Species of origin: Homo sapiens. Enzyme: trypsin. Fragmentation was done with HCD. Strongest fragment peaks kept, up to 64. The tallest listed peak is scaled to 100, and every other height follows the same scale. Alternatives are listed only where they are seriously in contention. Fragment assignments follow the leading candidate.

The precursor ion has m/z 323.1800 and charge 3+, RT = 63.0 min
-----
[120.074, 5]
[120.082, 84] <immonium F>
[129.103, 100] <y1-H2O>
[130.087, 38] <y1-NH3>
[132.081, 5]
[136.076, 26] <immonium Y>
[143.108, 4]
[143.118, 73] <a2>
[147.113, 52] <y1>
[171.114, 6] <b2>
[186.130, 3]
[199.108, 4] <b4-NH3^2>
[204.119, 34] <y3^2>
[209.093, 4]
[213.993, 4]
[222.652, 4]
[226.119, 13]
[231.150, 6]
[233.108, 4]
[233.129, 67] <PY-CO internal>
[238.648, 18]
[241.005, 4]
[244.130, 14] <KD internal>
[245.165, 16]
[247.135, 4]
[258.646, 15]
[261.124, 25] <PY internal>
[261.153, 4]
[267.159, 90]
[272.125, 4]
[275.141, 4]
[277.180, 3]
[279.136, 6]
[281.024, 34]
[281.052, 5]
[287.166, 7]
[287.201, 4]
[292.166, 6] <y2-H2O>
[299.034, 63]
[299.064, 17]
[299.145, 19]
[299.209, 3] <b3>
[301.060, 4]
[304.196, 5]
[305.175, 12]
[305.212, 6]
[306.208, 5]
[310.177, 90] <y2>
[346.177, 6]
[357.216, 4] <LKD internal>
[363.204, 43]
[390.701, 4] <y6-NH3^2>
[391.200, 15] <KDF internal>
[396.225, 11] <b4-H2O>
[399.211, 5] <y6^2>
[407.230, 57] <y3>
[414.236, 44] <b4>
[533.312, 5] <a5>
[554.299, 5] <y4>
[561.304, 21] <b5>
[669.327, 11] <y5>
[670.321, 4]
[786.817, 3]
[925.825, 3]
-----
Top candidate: GLKDFPYK, 90%
From protein: Protein-arginine deiminase type-1 (PADI1, Q9ULC6)
Protein positions: 377-384
Species: Homo sapiens
Neutral mass: 966.518 Da